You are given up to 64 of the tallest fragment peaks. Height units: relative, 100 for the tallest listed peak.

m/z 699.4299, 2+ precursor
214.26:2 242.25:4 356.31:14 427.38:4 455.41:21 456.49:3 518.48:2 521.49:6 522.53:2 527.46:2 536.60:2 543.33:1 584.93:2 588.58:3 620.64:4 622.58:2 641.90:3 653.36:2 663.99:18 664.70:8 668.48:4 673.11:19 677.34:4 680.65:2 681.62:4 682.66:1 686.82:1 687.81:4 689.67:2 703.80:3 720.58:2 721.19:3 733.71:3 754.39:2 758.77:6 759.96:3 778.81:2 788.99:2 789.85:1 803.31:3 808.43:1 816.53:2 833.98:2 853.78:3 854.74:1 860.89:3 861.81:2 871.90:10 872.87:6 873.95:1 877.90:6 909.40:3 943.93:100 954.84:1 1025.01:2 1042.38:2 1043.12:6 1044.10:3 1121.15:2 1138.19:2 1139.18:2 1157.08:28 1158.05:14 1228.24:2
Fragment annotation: 943.93 is y8+, 1157.08 is y10+, 455.41 is b4+, 1158.05 is y10+ isotope, 356.31 is b3+, 877.90 is b8+, 521.49 is y4+, 427.38 is a4+, 242.25 is b2+, 620.64 is y5+, 456.49 is b4+ isotope, 733.71 is y6+, 860.89 is b8-NH3+, 214.26 is a2+, 778.81 is b7+, 861.81 is b8-NH3+ isotope, 522.53 is y4+ isotope
Call: [Carbamidomethyl]-LANVPIIVFINK
P(correct): 0.90
Close rivals: n/a
PTMs: carbamidomethylation on the N-terminus
Elemental formula: C67H112N16O16
Mass error: +0.7 ppm
From protein: Translation initiation factor IF-2 (infB, Q6MTQ0)
Position in protein: 219-230
Measured neutral mass: 1396.845 Da
Residues whose order the peaks leave open: L1-A2, P5-I6, F9-K12

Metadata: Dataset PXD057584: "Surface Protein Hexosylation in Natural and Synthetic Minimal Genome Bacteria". Organisms in this study: Mycoplasmoides genitalium G37 and Mycoplasma mycoides subsp. capri str. GM12. Conditions of this sample: strain: JCVI-Syn3A; material: membrane-enriched cell fraction; genotype: synthetic minimal genome; medium: SP4 medium with 3 mg/mL maltose; time: stationary phase; extract: trypsin/Lys-C digest, C18 cleanup. Protease: trypsin. For these measurements the instrument was LTQ Orbitrap Velos Pro. The fragment scans are low resolution (about ±0.5 m/z).